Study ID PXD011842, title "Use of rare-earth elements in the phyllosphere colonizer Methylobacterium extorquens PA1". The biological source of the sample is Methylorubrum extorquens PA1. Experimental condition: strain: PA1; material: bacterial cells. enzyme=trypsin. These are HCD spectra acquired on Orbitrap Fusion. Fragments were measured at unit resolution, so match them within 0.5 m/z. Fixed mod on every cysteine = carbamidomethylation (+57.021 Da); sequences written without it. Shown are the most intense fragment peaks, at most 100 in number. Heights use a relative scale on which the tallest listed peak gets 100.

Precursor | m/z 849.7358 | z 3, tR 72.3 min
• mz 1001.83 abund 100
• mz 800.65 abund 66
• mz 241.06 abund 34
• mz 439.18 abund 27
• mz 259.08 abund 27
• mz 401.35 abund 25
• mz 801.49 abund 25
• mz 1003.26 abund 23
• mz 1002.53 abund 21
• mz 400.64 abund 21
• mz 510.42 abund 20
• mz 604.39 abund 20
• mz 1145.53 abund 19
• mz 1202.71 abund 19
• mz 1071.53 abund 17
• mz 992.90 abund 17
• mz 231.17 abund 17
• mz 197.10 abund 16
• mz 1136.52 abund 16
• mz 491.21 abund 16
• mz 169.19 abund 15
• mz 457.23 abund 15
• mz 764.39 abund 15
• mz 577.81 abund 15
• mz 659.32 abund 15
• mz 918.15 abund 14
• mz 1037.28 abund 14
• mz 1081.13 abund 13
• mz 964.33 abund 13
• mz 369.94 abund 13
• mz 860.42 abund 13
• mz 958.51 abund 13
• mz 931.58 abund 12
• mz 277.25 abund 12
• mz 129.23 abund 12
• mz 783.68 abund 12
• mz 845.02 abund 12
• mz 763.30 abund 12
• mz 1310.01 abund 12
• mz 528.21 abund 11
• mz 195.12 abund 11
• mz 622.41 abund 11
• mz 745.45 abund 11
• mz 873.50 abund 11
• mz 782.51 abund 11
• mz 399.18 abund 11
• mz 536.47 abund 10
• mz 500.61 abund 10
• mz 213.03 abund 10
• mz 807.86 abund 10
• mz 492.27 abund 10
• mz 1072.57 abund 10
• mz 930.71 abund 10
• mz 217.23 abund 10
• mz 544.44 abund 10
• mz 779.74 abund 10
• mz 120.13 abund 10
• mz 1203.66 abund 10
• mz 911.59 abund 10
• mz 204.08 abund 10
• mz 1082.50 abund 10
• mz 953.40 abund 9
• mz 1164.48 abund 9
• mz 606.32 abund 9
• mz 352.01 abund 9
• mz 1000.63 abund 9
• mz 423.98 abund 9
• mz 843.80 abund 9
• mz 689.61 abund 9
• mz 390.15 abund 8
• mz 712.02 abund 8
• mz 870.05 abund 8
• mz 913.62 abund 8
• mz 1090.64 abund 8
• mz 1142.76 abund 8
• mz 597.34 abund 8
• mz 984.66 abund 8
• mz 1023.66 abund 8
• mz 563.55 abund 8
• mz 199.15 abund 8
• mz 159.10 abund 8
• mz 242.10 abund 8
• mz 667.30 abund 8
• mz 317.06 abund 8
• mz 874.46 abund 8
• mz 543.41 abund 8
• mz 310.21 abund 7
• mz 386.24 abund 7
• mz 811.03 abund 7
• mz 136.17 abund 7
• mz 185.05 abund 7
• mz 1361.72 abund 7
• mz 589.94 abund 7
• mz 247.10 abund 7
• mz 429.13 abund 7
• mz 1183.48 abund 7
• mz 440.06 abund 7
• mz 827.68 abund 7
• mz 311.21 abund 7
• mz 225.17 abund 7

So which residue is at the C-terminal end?
Lysine, K.

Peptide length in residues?
It has 24 residues.

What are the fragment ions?
204.08 y2 +GK
390.15 y4 +GE
491.21 y5 +T
604.39 y6 +L
800.65 y8 +PV
913.62 y9 +L
984.66 y10 +A
1071.53 y11 +S
536.47 y11^2+
1142.76 y12 +A
779.74 y15^2+ +HYD
1001.83 y19^2+
1037.28 y20^2+ +A
1145.53 y22^2+ +ES
259.08 b2 +EE
241.06 b2-H2O
528.21 b5-H2O
231.17 a2
457.23 b4-H2O or y9^2+
782.51 b14^2+ or y8-H2O
120.13 imm. F
136.17 imm. Y
801.49 y8 isotope
1072.57 y11 isotope

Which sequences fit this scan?
EEESAPAFEHYDASALPVLTGEGK (secure, 99%)

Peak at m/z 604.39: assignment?
At m/z 604.39 the ion is y6, which denotes the last 6 residues (LTGEGK), charge 1+.

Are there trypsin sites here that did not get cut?
None present.

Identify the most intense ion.
For m/z 1001.83, the assignment is y19^2+: the last 19 residues (PAFEHYDASALPVLTGEGK), charge 2+.